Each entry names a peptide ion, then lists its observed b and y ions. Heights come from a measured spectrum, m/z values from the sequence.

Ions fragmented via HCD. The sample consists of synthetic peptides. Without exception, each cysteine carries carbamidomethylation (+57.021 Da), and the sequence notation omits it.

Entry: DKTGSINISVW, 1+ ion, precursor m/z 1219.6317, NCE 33
peak(205.097, 10) "y1";
peak(244.129, 23) "b2";
peak(304.166, 7) "y2";
peak(345.177, 19) "b3";
peak(391.198, 5) "y3";
peak(402.198, 18) "b4";
peak(489.230, 28) "b5";
peak(504.282, 1) "y4";
peak(602.314, 73) "b6";
peak(618.325, 4) "y5";
peak(716.357, 100) "b7";
peak(829.441, 89) "b8";
peak(916.473, 45) "b9";
peak(976.510, 2) "y9";
peak(1015.542, 47) "b10";
peak(1104.605, 6) "y10"

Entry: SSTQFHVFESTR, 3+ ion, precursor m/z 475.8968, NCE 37
peak(175.071, 19) "b2";
peak(175.119, 17) "y1";
peak(276.167, 5) "y2";
peak(320.158, 1) "y5^2+";
peak(363.199, 32) "y3";
peak(369.693, 1) "y6^2+";
peak(404.178, 1) "b4";
peak(438.222, 28) "y7^2+";
peak(492.241, 28) "y4";
peak(511.756, 8) "y8^2+";
peak(575.786, 1) "y9^2+";
peak(626.309, 4) "y10^2+";
peak(639.310, 100) "y5";
peak(669.826, 1) "y11^2+";
peak(688.305, 1) "b6";
peak(738.378, 69) "y6";
peak(875.437, 33) "y7";
peak(1022.505, 16) "y8";
peak(1150.564, 1) "y9"

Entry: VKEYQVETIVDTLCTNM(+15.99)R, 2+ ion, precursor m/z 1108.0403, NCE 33
peak(175.119, 11) "y1";
peak(228.171, 41) "b2";
peak(357.213, 48) "b3";
peak(520.277, 12) "b4";
peak(648.335, 62) "b5";
peak(697.276, 14) "y5";
peak(747.404, 55) "b6";
peak(911.407, 67) "y7";
peak(977.494, 14) "b8";
peak(1026.434, 70) "y8";
peak(1090.578, 53) "b9";
peak(1125.503, 100) "y9";
peak(1238.587, 24) "y10";
peak(1304.673, 12) "b11";
peak(1339.634, 59) "y11";
peak(1468.677, 53) "y12";
peak(1567.745, 22) "y13"

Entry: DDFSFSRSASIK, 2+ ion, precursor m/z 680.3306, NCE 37
peak(147.113, 100) "y1";
peak(231.061, 60) "b2";
peak(260.197, 20) "y2";
peak(347.229, 14) "y3";
peak(378.130, 20) "b3";
peak(418.266, 4) "y4";
peak(428.185, 1) "b7^2+";
peak(448.253, 3) "y8^2+";
peak(465.162, 10) "b4";
peak(491.769, 13) "y9^2+";
peak(505.298, 8) "y5";
peak(565.304, 30) "y10^2+";
peak(612.230, 1) "b5";
peak(622.817, 10) "y11^2+";
peak(661.399, 8) "y6";
peak(699.262, 1) "b6";
peak(748.431, 35) "y7";
peak(855.363, 10) "b7";
peak(895.500, 45) "y8";
peak(942.395, 8) "b8";
peak(982.532, 82) "y9";
peak(1013.432, 14) "b9";
peak(1100.464, 65) "b10";
peak(1129.600, 14) "y10";
peak(1213.548, 9) "b11"

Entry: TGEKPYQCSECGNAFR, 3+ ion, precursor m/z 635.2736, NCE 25
peak(159.076, 16) "b2";
peak(175.119, 9) "y1";
peak(288.119, 13) "b3";
peak(322.187, 9) "y2";
peak(362.663, 21) "y6^2+";
peak(393.224, 9) "y3";
peak(402.698, 31) "b7^2+";
peak(416.214, 7) "b4";
peak(427.185, 5) "y7^2+";
peak(470.701, 10) "y8^2+";
peak(482.713, 21) "b8^2+";
peak(507.267, 13) "y4";
peak(526.229, 10) "b9^2+";
peak(550.716, 16) "y9^2+";
peak(564.289, 64) "y5";
peak(590.751, 14) "b10^2+";
peak(614.745, 8) "y10^2+";
peak(670.766, 5) "b11^2+";
peak(676.330, 17) "b6";
peak(724.320, 100) "y6";
peak(744.803, 17) "y12^2+";
peak(791.817, 7) "b14^2+";
peak(804.389, 43) "b7";
peak(808.851, 15) "y13^2+";
peak(853.362, 47) "y7";
peak(865.351, 5) "b15^2+";
peak(873.372, 19) "y14^2+";
peak(901.883, 13) "y15^2+";
peak(940.394, 47) "y8";
peak(964.419, 14) "b8";
peak(1051.451, 8) "b9";
peak(1100.425, 28) "y9";
peak(1180.494, 12) "b10"

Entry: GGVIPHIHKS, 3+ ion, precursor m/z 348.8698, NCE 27
peak(106.050, 9) "y1";
peak(115.050, 11) "b2";
peak(214.119, 4) "b3";
peak(234.145, 7) "y2";
peak(311.177, 28) "y5^2+";
peak(359.703, 100) "y6^2+";
peak(371.204, 12) "y3";
peak(406.232, 5) "b8^2+";
peak(416.245, 34) "y7^2+";
peak(484.288, 8) "y4";
peak(621.347, 14) "y5";
peak(718.399, 36) "y6"

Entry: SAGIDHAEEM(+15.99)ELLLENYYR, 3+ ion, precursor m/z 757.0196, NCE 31
peak(159.076, 13) "b2";
peak(175.119, 14) "y1";
peak(216.098, 7) "b3";
peak(329.182, 3) "b4";
peak(338.182, 11) "y2";
peak(429.211, 3) "y6^2+";
peak(444.209, 1) "b5";
peak(455.699, 3) "b9^2+";
peak(485.753, 1) "y7^2+";
peak(501.246, 10) "y3";
peak(529.216, 28) "b10^2+";
peak(542.295, 1) "y8^2+";
peak(581.268, 4) "b6";
peak(593.738, 63) "b11^2+";
peak(615.289, 40) "y4";
peak(650.280, 18) "b12^2+";
peak(652.305, 6) "b7";
peak(706.822, 3) "b13^2+";
peak(744.331, 78) "y5";
peak(781.348, 14) "b8";
peak(857.415, 100) "y6";
peak(910.390, 15) "b9";
peak(970.499, 67) "y7";
peak(1055.991, 2) "y17^2+";
peak(1057.426, 9) "b10";
peak(1083.583, 8) "y8";
peak(1186.468, 33) "b11";
peak(1212.626, 5) "y9";
peak(1299.552, 13) "b12";
peak(1412.636, 6) "b13"

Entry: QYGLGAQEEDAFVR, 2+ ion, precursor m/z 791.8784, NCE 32
peak(175.119, 27) "y1";
peak(274.187, 10) "y2";
peak(292.129, 28) "b2";
peak(349.151, 38) "b3";
peak(421.256, 13) "y3";
peak(433.206, 1) "y7^2+";
peak(462.235, 5) "b4";
peak(492.293, 58) "y4";
peak(497.235, 3) "y8^2+";
peak(519.256, 2) "b5";
peak(532.754, 1) "y9^2+";
peak(561.265, 1) "y10^2+";
peak(590.293, 4) "b6";
peak(607.320, 23) "y5";
peak(617.807, 2) "y11^2+";
peak(646.318, 1) "y12^2+";
peak(718.352, 3) "b7";
peak(727.849, 2) "y13^2+";
peak(736.362, 30) "y6";
peak(847.394, 6) "b8";
peak(865.405, 46) "y7";
peak(976.437, 19) "b9";
peak(993.464, 42) "y8";
peak(1064.501, 31) "y9";
peak(1121.522, 100) "y10";
peak(1234.606, 14) "y11";
peak(1291.628, 60) "y12";
peak(1408.638, 1) "b13";
peak(1454.691, 4) "y13"

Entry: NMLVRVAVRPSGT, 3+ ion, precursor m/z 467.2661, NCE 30
peak(120.066, 4) "y1";
peak(177.087, 1) "y2";
peak(246.091, 4) "b2";
peak(307.676, 1) "b5^2+";
peak(359.175, 2) "b3";
peak(361.172, 2) "y4";
peak(458.243, 1) "b4";
peak(471.778, 7) "y9^2+";
peak(517.273, 2) "y5";
peak(520.313, 1) "b9^2+";
peak(521.312, 54) "y10^2+";
peak(568.840, 2) "b10^2+";
peak(577.854, 100) "y11^2+";
peak(612.356, 1) "b11^2+";
peak(616.341, 6) "y6";
peak(640.866, 1) "b12^2+";
peak(643.374, 17) "y12^2+";
peak(687.378, 3) "y7";
peak(786.447, 2) "y8"

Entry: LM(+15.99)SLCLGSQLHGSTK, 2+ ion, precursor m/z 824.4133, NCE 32
peak(147.113, 12) "y1";
peak(248.160, 8) "y2";
peak(261.127, 35) "b2";
peak(348.159, 44) "b3";
peak(392.214, 34) "y4";
peak(529.273, 47) "y5";
peak(594.296, 9) "y11^2+";
peak(621.273, 7) "b5";
peak(642.357, 17) "y6";
peak(694.354, 21) "y13^2+";
peak(857.448, 24) "y8";
peak(914.469, 100) "y9";
peak(1027.553, 42) "y10";
peak(1187.584, 76) "y11";
peak(1300.668, 20) "y12";
peak(1387.700, 41) "y13"

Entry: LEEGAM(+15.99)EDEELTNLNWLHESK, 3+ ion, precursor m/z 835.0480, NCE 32
peak(147.113, 8) "y1";
peak(234.145, 23) "y2";
peak(243.134, 100) "b2";
peak(363.187, 24) "y3";
peak(372.177, 12) "b3";
peak(400.208, 1) "y6^2+";
peak(429.198, 3) "b4";
peak(457.230, 4) "y7^2+";
peak(500.246, 73) "y4";
peak(513.772, 4) "y8^2+";
peak(570.793, 5) "y9^2+";
peak(613.330, 35) "y5";
peak(621.317, 7) "y10^2+";
peak(647.271, 5) "b6";
peak(677.859, 4) "y11^2+";
peak(742.381, 5) "y12^2+";
peak(776.313, 1) "b7";
peak(799.410, 28) "y6";
peak(806.902, 2) "y13^2+";
peak(864.415, 5) "y14^2+";
peak(891.340, 5) "b8";
peak(913.453, 38) "y7";
peak(928.937, 6) "y15^2+";
peak(1020.383, 5) "b9";
peak(1026.537, 16) "y8";
peak(1037.973, 2) "y17^2+";
peak(1066.484, 4) "y18^2+";
peak(1131.005, 4) "y19^2+";
peak(1140.580, 22) "y9";
peak(1149.425, 7) "b10";
peak(1195.526, 1) "y20^2+";
peak(1241.627, 31) "y10";
peak(1262.509, 1) "b11";
peak(1354.711, 12) "y11";
peak(1483.754, 5) "y12";
peak(1612.797, 3) "y13";
peak(1727.823, 3) "y14";
peak(1856.866, 1) "y15"